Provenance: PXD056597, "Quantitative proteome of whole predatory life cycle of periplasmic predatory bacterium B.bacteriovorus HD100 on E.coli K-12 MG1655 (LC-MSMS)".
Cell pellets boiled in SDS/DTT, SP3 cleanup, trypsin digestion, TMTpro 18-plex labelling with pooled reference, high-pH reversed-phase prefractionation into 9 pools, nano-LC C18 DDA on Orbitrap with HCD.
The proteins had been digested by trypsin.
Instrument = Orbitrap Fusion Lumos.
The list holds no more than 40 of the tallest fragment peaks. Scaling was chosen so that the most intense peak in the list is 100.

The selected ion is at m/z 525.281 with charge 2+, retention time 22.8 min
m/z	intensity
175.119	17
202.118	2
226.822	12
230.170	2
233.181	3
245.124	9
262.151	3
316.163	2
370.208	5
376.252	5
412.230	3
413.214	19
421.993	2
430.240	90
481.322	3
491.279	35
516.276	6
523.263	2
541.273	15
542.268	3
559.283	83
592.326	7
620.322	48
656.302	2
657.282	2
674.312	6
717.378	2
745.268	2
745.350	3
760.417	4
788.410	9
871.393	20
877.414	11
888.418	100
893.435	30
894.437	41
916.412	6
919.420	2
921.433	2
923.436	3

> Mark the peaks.
mz,ion
175.119,y1 +R
262.151,y2 +S
430.240,y4 +PA
559.283,y5 +E
674.312,y6 +D
376.252,b1 +[TMTpro]-A
491.279,b2 +D
620.322,b3 +E
717.378,b4 +P
788.410,b5 +A
245.124,y2-NH3
316.163,y3-NH3
412.230,y4-H2O
413.214,y4-NH3
541.273,y5-H2O
656.302,y6-H2O
657.282,y6-NH3
592.326,a3
760.417,a5
516.276,parent-H2O++

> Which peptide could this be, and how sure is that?
#1 [TMTpro]-ADEPASR (0.99)

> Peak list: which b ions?
b1, b2, b3, b4 and b5.

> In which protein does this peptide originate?
Phage shock protein PspC N-terminal domain-containing protein (B9G79_01790, A0A1Z3N4H8), residues 129 to 135.